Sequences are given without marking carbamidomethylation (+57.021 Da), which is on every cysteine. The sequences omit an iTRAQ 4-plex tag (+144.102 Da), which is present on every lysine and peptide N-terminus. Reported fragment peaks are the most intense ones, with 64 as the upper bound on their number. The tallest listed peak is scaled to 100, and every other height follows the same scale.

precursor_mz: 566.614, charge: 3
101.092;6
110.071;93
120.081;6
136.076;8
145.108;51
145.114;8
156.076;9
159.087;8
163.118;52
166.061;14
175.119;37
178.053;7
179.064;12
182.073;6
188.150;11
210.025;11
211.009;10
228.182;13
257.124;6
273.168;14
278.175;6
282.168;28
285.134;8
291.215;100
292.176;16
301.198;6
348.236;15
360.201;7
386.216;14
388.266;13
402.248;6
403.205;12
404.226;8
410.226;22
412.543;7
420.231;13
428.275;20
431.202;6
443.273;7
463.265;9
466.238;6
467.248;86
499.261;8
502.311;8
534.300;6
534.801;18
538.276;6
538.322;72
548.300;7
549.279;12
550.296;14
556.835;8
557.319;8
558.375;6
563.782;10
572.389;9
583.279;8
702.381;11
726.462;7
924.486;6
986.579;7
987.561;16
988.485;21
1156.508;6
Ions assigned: {"imm(H)": 110.071, "imm(F)": 120.081, "cleaved tag": 145.108, "y1": 291.215, "y2": 428.275, "y3-NH3": 548.300, "y9": 1156.508}
Assignment: IFHAGDCGMHHK
How sure: 0.90
Modified residues: only the fixed ones
Bond coverage: 3 of 11
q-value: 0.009
Protein: Alpha-1,6-mannosyl-glycoprotein 2-beta-N-acetylglucosaminyltransferase (Mgat2, Q921V5)
Protein positions: 367-378
Species: Mus musculus

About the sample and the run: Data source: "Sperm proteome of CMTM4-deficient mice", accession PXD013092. Sample: Mus musculus. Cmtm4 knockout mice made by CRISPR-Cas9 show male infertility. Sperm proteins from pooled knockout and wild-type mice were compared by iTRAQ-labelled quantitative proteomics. Sample conditions: material: sperm; itraq mix: Cmtm4 knockout and wild type. Protein cleavage by trypsin. Acquisition instrument: Q Exactive.